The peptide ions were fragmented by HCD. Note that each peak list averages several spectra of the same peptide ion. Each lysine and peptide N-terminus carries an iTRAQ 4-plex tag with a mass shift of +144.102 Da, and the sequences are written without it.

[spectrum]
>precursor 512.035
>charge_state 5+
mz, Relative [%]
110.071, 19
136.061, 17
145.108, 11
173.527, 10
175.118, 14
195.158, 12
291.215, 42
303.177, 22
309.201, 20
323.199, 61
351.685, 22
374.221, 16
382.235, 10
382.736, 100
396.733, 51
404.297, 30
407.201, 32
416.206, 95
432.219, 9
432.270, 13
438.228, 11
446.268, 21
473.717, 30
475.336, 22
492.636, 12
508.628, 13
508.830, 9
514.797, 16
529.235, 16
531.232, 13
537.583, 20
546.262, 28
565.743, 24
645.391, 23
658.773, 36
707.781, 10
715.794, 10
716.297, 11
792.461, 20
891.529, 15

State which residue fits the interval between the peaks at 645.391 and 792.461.
A difference of 147.070 is observed; it matches phenylalanine (F), residue mass 147.068.

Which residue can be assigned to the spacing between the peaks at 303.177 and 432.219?
The residue matching the gap of 129.042 is glutamate (E), residue mass 129.043.

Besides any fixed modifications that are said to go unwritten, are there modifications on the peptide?
Yep: phosphorylation on S10.

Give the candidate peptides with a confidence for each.
KNNFVHNGES[Phospho]DDERNEAGR
Match confidence: 0.99
Runners-up: none

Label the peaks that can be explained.
110.071 -> imm. H, 145.108 -> tag ion, 175.118 -> y1, 303.177 -> y3, 323.199 -> b3^2, 351.685 -> y6^2, 396.733 -> b4^2, 407.201 -> y7-18^2, 416.206 -> y7^2, 432.219 -> y4, 446.268 -> b5^2, 473.717 -> y8^2, 508.628 -> parent-17^5, 508.830 -> parent-17^5 isotope, 514.797 -> b6^2, 529.235 -> y5-17, 531.232 -> y9^2, 546.262 -> y5, 565.743 -> y10-98^2, 645.391 -> b3, 658.773 -> y12-98^2, 715.794 -> y13-98^2, 716.297 -> y13-98^2 isotope, 792.461 -> b4, 891.529 -> b5

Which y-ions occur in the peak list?
y1, y3, y4, y5, y6, y7, y8 and y9.

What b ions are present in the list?
b3, b4, b5 and b6.

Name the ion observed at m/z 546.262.
m/z 546.262 is identified as y5, representing the last 5 residues (NEAGR), charge 1+.